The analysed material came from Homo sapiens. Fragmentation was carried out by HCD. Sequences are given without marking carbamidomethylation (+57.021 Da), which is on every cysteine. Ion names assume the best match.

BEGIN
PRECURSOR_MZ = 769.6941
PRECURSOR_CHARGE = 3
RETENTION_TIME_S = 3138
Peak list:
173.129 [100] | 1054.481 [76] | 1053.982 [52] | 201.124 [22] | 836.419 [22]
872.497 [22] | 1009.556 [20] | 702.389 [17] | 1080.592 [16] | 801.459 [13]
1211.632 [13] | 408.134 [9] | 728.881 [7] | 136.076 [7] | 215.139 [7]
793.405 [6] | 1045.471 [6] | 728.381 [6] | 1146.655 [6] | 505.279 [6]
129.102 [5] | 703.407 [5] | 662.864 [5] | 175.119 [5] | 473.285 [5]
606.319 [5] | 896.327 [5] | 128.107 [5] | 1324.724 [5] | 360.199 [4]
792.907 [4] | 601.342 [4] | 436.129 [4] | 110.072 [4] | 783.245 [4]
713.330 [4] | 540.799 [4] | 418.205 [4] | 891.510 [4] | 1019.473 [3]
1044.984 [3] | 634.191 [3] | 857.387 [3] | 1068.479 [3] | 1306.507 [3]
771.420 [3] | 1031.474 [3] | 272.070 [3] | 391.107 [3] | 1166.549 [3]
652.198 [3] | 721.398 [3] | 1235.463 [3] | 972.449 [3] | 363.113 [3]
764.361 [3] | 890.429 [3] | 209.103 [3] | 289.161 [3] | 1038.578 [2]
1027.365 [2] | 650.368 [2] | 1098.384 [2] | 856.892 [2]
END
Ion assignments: 175.12 = y(1) +R, 289.16 = y(2) +N, 360.20 = y(3) +A, 473.29 = y(4) +L, 601.34 = y(5) +Q, 702.39 = y(6) +T, 801.46 = y(7) +V, 872.50 = y(8) +A, 1009.56 = y(9) +H, 505.28 = y(9)^2, 1080.59 = y(10) +A, 540.80 = y(10)^2, 1211.63 = y(11) +M, 606.32 = y(11)^2, 1324.72 = y(12) +L, 662.86 = y(12)^2, 728.38 = y(13)^2 +M, 792.91 = y(14)^2 +E, 836.42 = y(15)^2 +S, 110.07 = immonium H, 136.08 = immonium Y, 728.88 = y(13)^2+i, 793.41 = y(14)^2+i
Sequence: (ac)-VYGGGCSEMLMAHAVTQLANR
ID confidence: 0.99
Monoisotopic mass: 2306.0606 Da
Protein: T-complex protein 1 subunit beta (CCT2, P78371)
Protein positions: 407-427
Protein's organism: Homo sapiens